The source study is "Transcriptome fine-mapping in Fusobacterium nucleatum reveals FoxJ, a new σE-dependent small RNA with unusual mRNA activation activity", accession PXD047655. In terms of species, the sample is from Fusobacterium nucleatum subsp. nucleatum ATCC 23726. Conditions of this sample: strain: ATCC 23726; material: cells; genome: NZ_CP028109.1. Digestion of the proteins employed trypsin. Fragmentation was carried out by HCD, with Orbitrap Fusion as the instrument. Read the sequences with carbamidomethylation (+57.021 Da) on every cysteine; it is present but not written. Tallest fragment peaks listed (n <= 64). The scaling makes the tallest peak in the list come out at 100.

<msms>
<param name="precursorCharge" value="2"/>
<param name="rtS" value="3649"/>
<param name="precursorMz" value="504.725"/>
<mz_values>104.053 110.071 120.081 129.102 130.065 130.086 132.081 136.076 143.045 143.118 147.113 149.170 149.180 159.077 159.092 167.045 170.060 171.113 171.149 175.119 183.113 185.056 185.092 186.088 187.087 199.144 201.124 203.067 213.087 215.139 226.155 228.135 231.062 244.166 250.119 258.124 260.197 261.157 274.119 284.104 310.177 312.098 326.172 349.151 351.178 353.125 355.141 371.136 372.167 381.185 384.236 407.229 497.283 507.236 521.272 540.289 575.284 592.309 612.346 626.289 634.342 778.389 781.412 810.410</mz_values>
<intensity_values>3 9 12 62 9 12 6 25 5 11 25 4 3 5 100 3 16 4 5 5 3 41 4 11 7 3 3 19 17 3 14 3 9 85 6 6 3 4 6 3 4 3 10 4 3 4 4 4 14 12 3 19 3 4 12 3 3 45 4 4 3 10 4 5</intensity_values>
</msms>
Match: DDWANYPK
Probability correct: 99%
Modifications: none | Monoisotopic mass: 1007.4349 Da | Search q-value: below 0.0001 | Protein match: Galactokinase (galK, Q8RHD0) | Protein's organism: Fusobacterium nucleatum | Measured neutral mass: 1007.435 Da | Stretches of unproven order: none
Interpreted peaks:
147.11 → y1
244.17 → y2
407.23 → y3
521.27 → y4
592.31 → y5
778.39 → y6
231.06 → b2
129.10 → y1-H2O
130.09 → y1-NH3
226.16 → y2-H2O
575.28 → y5-NH3
381.19 → y6-NH3 2+
203.07 → a2
186.09 → internal AN
258.12 → internal WA
349.15 → internal ANY
372.17 → internal WAN
136.08 → immonium Y
159.09 → immonium W